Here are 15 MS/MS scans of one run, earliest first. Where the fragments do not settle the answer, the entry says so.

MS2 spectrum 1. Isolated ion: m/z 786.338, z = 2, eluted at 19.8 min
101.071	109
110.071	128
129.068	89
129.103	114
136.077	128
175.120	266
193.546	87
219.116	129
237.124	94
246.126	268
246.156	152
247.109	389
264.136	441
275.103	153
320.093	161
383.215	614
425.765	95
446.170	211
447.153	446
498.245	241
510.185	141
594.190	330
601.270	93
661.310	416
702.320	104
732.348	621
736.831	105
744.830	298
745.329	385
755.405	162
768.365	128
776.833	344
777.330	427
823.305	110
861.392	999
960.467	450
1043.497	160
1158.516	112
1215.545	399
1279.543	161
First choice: QYGDM(+15.99)VEAYDHAR via the M+1 peak (very strong)
Elemental formula: C66H95N19O24S; Precursor neutral mass: 1570.661 Da (M+1 peak)
Labelled peaks: 101.071 a1 | 110.071 H immonium | 136.077 Y immonium | 175.120 y1 | 246.156 y2 | 264.136 a2 | 275.103 b2-NH3 | 320.093 int. GDM(+15.99) | 383.215 y3 | 446.170 b4-H2O | 447.153 b4-NH3 | 498.245 y4 | 594.190 b5-NH3 | 661.310 y5 | 732.348 y6 | 776.833 prec-H2O²⁺ | 777.330 prec-NH3²⁺ | 861.392 y7 | 960.467 y8 | 1043.497 y9-CH4SO | 1215.545 y11-CH4SO | 1279.543 y11

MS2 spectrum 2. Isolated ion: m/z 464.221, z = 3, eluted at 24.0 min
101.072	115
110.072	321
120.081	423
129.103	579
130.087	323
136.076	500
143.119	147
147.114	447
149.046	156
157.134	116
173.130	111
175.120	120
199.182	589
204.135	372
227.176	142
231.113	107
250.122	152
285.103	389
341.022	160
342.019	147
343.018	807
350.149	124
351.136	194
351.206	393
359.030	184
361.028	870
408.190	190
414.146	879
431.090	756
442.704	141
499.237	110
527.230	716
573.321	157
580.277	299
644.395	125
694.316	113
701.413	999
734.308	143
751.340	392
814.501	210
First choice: M(+15.99)HELIGNNN(+0.98)FGK (moderate); alternatively M(+15.99)HELIGNN(+0.98)NFGK (very weak)
Precursor neutral mass: 1389.641 Da
Labelled peaks, assuming the first: 110.072 H immonium | 120.081 F immonium | 129.103 y1-H2O | 130.087 y1-NH3 | 147.114 y1 | 204.135 y2 | 285.103 b2 | 350.149 b3-CH4SO | 351.206 y3 | 414.146 b3 | 499.237 a4 | 527.230 b4 | 580.277 y5 | 694.316 y6 | 734.308 y7-NH3 | 751.340 y7

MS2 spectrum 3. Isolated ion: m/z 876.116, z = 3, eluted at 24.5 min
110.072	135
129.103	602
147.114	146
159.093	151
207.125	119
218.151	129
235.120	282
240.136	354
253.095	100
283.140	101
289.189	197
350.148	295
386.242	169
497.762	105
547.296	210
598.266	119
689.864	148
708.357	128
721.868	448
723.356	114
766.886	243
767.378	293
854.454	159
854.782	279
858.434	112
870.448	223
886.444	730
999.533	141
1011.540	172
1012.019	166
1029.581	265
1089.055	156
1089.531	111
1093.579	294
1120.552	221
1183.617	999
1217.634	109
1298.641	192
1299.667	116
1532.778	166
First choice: KEKPM(+15.99)LHNVPHDPSLPGQWEAAK via the M+1 peak (strong)
Elemental formula: C117H181N33O34S; Precursor neutral mass: 2625.326 Da (M+1 peak)
Labelled peaks: 110.072 H immonium | 129.103 y1-H2O | 147.114 y1 | 159.093 W immonium | 207.125 int. PH-CO | 218.151 y2 | 235.120 int. PH | 240.136 b2-H2O | 253.095 int. HD | 283.140 int. PGQ | 289.189 y3 | 350.148 int. PHD | 386.242 b3 | 497.762 b8²⁺ | 547.296 b9²⁺ | 598.266 int. PGQWE | 708.357 int. PM(+15.99)LHNV | 721.868 b12²⁺ | 766.886 y14²⁺ | 854.454 prec-CH4SO³⁺ | 854.782 prec-CH4SO³⁺ 13C | 870.448 b15²⁺ | 886.444 y8 | 999.533 y9 | 1093.579 b9 | 1120.552 y20²⁺ | 1183.617 y11 | 1298.641 y12 | 1532.778 y14

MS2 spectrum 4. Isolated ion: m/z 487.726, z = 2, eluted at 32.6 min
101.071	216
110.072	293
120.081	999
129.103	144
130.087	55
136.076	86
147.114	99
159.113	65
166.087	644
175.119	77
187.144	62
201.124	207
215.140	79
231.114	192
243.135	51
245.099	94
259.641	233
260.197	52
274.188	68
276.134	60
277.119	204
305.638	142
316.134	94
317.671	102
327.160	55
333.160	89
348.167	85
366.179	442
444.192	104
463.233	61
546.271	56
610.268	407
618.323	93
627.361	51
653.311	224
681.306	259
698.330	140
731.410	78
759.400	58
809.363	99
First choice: DLHPM(+15.99)AQF (very strong)
Elemental formula: C43H63N11O13S; Precursor neutral mass: 973.437 Da; Specificity: one end was not made by the enzyme
Labelled peaks: 101.071 Q immonium | 110.072 H immonium | 120.081 F immonium | 166.087 y1 | 201.124 a2 | 276.134 y2-H2O | 277.119 y2-NH3 | 305.638 b5²⁺ | 316.134 int. PM(+15.99)A | 348.167 b3-H2O | 366.179 b3 | 444.192 int. PM(+15.99)AQ | 463.233 b4 | 546.271 b5-CH4SO | 610.268 b5 | 653.311 a6 | 681.306 b6 | 809.363 b7

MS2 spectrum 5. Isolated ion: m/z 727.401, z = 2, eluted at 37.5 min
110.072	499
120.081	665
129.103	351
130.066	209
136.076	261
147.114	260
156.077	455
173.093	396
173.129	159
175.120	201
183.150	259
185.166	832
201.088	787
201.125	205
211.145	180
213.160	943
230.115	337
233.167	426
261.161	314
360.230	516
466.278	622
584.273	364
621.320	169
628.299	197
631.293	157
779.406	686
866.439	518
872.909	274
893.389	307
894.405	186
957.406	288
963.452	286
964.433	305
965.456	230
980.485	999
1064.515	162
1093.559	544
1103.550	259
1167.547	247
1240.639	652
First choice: VIFLNSPTDYRK via the M+1 peak (very strong)
Elemental formula: C67H105N17O19; Precursor neutral mass: 1452.787 Da (M+1 peak)
Labelled peaks: 120.081 F immonium | 129.103 y1-H2O | 136.076 Y immonium | 147.114 y1 | 185.166 a2 | 213.160 b2 | 233.167 int. IF-CO | 261.161 int. IF | 360.230 b3 | 466.278 y3 | 779.406 y6 | 866.439 y7 | 963.452 y8-NH3 | 980.485 y8 | 1093.559 y9 | 1240.639 y10

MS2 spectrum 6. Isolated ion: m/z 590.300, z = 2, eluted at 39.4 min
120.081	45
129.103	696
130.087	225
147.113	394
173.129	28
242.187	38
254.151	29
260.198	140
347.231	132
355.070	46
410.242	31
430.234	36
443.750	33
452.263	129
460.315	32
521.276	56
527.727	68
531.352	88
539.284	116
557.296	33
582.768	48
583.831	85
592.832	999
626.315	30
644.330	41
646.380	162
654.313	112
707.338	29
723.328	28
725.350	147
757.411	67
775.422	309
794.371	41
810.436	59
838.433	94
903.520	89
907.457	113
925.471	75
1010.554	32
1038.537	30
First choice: KEEEKSAETK via the M+1 peak (weak)
Precursor neutral mass: 1178.585 Da (M+1 peak)
Labelled peaks: 129.103 y1-H2O | 130.087 y1-NH3 | 147.113 y1 | 430.234 y4-H2O | 626.315 b5-H2O | 644.330 b5

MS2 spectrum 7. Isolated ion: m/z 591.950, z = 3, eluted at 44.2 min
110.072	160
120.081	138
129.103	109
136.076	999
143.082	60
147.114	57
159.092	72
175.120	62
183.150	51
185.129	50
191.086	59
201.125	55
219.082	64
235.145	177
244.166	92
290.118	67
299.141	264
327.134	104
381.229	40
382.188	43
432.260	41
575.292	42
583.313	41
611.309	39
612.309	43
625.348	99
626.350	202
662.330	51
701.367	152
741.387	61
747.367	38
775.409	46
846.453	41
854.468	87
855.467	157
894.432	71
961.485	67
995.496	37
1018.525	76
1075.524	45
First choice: VYSMAFNN(+0.98)ALSHQYK (strong); alternatively VYSMAFN(+0.98)NALSHQYK (very weak)
Elemental formula: C80H116N20O24S; Precursor neutral mass: 1772.828 Da
Labelled peaks, assuming the first: 110.072 H immonium | 120.081 F immonium | 129.103 y1-H2O | 136.076 Y immonium | 147.114 y1 | 185.129 int. AL | 191.086 int. SM-CO | 201.125 int. LS | 219.082 int. SM | 235.145 a2 | 290.118 int. SMA | 575.292 y4 | 662.330 y5 | 775.409 y6 | 846.453 y7 | 961.485 y8 | 1075.524 y9

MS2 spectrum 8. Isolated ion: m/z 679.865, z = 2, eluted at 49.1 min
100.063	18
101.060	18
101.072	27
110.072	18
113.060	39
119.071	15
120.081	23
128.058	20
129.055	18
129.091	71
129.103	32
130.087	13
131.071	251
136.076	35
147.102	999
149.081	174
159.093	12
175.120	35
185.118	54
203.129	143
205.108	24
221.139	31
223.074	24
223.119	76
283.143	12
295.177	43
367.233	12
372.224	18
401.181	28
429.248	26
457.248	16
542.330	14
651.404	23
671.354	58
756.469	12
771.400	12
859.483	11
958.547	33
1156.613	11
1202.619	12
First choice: REDVLSAWAGVR (moderate)
Precursor neutral mass: 1357.715 Da
Labelled peaks: 159.093 W immonium | 175.120 y1 | 401.181 b3 | 671.354 prec-NH3²⁺ | 771.400 b7 | 859.483 y8 | 958.547 y9 | 1202.619 y11

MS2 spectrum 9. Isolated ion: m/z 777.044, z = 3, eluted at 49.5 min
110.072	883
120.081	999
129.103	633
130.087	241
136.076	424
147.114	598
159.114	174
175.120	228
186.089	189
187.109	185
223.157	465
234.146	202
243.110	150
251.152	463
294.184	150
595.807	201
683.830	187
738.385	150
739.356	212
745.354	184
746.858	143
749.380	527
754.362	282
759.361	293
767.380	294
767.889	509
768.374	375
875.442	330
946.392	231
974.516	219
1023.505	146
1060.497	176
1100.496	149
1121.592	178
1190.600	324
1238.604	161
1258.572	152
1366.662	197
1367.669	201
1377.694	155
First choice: HLMENSSM(+15.99)IFFVHYNNLSK via the M+2 peak (weak); alternatively HLM(+15.99)ENSSMIFFVHYNNLSK via the M+2 peak (very weak)
Precursor neutral mass: 2328.110 Da (M+2 peak)
Labelled peaks, assuming the first: 110.072 H immonium | 120.081 F immonium | 129.103 y1-H2O | 130.087 y1-NH3 | 136.076 Y immonium | 147.114 y1 | 223.157 a2 | 234.146 y2 | 251.152 b2 | 738.385 y6 | 875.442 y7 | 946.392 b8 | 974.516 y8 | 1121.592 y9

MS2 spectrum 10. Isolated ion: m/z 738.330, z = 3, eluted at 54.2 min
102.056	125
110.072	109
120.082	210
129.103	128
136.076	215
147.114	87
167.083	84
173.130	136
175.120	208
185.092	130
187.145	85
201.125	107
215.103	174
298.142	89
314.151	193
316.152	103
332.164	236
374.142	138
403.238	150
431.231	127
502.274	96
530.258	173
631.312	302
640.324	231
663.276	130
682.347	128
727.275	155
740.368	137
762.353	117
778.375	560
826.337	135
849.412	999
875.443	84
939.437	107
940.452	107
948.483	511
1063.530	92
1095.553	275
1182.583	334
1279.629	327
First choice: VDTIDDPEM(+15.99)LELVEM(+31.99)EMR (very weak); alternatively VDTIDDPEM(+15.99)LELVEMEM(+31.99)R (very weak)
Precursor neutral mass: 2211.968 Da
Labelled peaks, assuming the first: 102.056 E immonium | 175.120 y1 | 215.103 b2 | 298.142 b3-H2O | 316.152 b3 | 727.275 y5 | 826.337 y6 | 939.437 y7

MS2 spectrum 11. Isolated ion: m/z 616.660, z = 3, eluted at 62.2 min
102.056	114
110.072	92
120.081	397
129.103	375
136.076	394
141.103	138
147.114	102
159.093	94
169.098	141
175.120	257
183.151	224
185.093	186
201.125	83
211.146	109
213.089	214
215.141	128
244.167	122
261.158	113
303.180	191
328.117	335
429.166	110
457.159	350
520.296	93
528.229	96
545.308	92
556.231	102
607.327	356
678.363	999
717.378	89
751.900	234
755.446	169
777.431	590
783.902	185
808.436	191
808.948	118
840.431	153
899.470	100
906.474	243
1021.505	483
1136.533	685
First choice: APIEVLAETM(+15.99)PILEQR plus a sodium ion in place of a proton (+21.982 Da), site not determined (weak)
Precursor neutral mass: 1846.958 Da
Labelled peaks: 102.056 E immonium | 141.103 a2 | 169.098 b2 | 175.120 y1 | 303.180 y2 | 545.308 y4 | 751.900 y13-CH4SO²⁺ | 755.446 y6 | 783.902 y13²⁺

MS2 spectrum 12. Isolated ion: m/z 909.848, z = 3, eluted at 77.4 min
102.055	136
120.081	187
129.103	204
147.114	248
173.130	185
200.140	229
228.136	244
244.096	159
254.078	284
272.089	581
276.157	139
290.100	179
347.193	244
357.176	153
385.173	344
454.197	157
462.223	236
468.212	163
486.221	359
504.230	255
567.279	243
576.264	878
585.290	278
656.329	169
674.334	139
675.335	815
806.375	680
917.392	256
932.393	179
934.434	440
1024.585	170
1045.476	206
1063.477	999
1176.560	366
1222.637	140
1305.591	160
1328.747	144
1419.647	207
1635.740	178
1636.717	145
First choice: SLRPETNILFLNPSLNLLEHLHR via the M+1 peak (weak); alternatively VSKIDSHVVLSFSGLNADSRILIEK (very weak)
Precursor neutral mass: 2726.522 Da (M+1 peak)
Labelled peaks, assuming the first: 102.055 E immonium | 120.081 F immonium | 173.130 a2 | 674.334 y5-NH3 | 675.335 y5-NH3 13C | 1024.585 b9 | 1328.747 y11

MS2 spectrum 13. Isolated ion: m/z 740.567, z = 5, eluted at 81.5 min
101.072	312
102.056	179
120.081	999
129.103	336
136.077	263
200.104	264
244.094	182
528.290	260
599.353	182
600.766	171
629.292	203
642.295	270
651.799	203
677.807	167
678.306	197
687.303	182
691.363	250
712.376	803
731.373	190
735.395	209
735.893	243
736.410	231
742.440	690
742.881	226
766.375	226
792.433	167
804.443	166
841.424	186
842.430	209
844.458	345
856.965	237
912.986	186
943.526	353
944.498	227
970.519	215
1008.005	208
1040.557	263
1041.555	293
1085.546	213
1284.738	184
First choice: HHQTYVN(+0.98)GFNTAVDQFQELSDLLAKEPSPANAR (weak); alternatively HHQTYVNGFN(+0.98)TAVDQFQELSDLLAKEPSPANAR (very weak); alternatively HHQTYVNGFNTAVDQFQELSDLLAKEPSPANAR via the M+1 peak (very weak)
Precursor neutral mass: 3697.799 Da
Labelled peaks, assuming the first: 101.072 Q immonium | 102.056 E immonium | 120.081 F immonium | 136.077 Y immonium | 528.290 y5 | 677.807 b12-NH3²⁺ | 678.306 b12-NH3²⁺ 13C | 712.376 y7 | 766.375 b6 | 841.424 y8 | 1040.557 y10 | 1041.555 y10 13C

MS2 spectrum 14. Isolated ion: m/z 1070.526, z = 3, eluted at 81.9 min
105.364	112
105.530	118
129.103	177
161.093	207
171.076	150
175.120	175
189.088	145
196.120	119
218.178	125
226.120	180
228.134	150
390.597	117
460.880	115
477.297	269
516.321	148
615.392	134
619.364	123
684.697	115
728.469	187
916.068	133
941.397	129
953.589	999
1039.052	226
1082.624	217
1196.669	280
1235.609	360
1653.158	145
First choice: TSSDFTTDM(+15.99)LIHADFSNLNEPQLVELVR via the M+1 peak (strong)
Elemental formula: C139H218N36O49S; Precursor neutral mass: 3208.556 Da (M+1 peak)
Labelled peaks: 161.093 a2 | 171.076 b2-H2O | 175.120 y1 | 189.088 b2 | 226.120 int. PQ | 228.134 int. NL | 477.297 y8²⁺ | 516.321 y4 | 728.469 y6 | 941.397 b17-H2O²⁺ | 953.589 y8 | 1039.052 y18-NH3²⁺ | 1082.624 y9 | 1196.669 y10

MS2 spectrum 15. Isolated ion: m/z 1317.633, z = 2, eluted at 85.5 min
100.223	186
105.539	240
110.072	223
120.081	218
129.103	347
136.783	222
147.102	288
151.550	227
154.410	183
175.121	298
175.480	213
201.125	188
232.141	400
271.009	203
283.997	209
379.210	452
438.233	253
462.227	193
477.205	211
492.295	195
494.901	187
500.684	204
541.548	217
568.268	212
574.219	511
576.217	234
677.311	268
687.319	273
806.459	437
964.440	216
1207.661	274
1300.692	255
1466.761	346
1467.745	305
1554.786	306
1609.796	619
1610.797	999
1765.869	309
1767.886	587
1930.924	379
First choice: EVTDM(+15.99)LYGVGSGSDSEALSNIIFGR via the M+1 peak (strong)
Elemental formula: C112H177N29O42S; Precursor neutral mass: 2633.251 Da (M+1 peak)
Labelled peaks: 120.081 F immonium | 175.121 y1 | 201.125 a2 | 232.141 y2 | 379.210 y3 | 477.205 int. TDM(+15.99)L | 492.295 y4 | 574.219 b5-H2O | 806.459 y7 | 1609.796 y16 | 1610.797 y16 13C | 1765.869 y18

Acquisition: Sample organism: Saccharomyces cerevisiae. Experimental condition: material: mitochondria; genotype: fmp40 deletion; method: Orbitrap Exploris 480, DDA positive mode. Proteolysis was carried out with trypsin. Fragmentation used: HCD.